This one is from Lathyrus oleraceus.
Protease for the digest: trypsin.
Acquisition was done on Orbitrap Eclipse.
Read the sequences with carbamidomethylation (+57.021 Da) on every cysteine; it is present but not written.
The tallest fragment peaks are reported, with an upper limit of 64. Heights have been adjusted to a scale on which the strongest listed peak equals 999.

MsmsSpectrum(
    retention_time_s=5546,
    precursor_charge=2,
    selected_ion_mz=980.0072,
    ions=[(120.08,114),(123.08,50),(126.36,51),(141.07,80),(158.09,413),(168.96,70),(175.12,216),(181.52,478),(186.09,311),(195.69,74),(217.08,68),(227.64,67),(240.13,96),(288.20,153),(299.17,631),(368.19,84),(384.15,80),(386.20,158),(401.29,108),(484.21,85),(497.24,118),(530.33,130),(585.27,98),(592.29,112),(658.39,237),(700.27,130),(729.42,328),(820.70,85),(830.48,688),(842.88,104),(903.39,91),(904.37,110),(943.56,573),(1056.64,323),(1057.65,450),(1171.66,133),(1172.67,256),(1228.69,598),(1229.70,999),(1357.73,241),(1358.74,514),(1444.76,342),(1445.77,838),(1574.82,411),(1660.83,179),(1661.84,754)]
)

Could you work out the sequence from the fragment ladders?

The precursor at m/z 980.0072, charge 2+, has a neutral mass of 1958.000 Da.

From the C-terminus, the y series, with water plus one proton (19.018) as its origin:
y1 175.12: +156.10 = R
y2 288.20: +113.08 = L/I
y3 401.29: +113.09 = L/I
y4 530.33: +129.04 = E
y5 658.39: +128.06 = Q
y6 729.42: +71.03 = A
y7 830.48: +101.06 = T
y8 943.56: +113.08 = L/I
y9 1056.64: +113.08 = L/I
y10 1171.66: +115.02 = D
y11 1228.69: +57.03 = G
y12 1357.73: +129.04 = E
y13 1444.76: +87.03 = S
y15 1660.83: +216.07 = a gap that could be D + T, or E + S
From the last y ion up to MH+: 298.18 = unidentified residues

The b ions, taken from the N-terminus, build up from a proton (1.007):
b2 186.09: +185.08 = a gap that could be A + N, or G + Q
b3 299.17: +113.08 = L/I
b4 386.20: +87.03 = S

The complement of y 1444.76 lies 129.05 from b 386.20: E

The steps fix <gap 185.08>LSESEGDLLTAQELLR, where a mass stands for residues that they leave open. Leu and Ile weigh the same, so both are written L.

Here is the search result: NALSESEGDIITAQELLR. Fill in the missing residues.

NA accounts for the 185.08 gap (calc. 185.080).
Total: 1957.996 Da calculated, 1958.000 Da from the precursor.

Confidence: high, 99%
Fragment ions: 158.09 [a2+]; 175.12 [y1+]; 186.09 [b2+]; 217.08 [int(SE)]; 288.20 [y2+]; 299.17 [b3+]; 368.19 [b4-H2O+]; 386.20 [b4+]; 401.29 [y3+]; 497.24 [b5-H2O+]; 530.33 [y4+]; 658.39 [y5+]; 729.42 [y6+]; 830.48 [y7+]; 943.56 [y8+]; 1056.64 [y9+]; 1171.66 [y10+]; 1228.69 [y11+]; 1357.73 [y12+]; 1444.76 [y13+]; 1660.83 [y15+]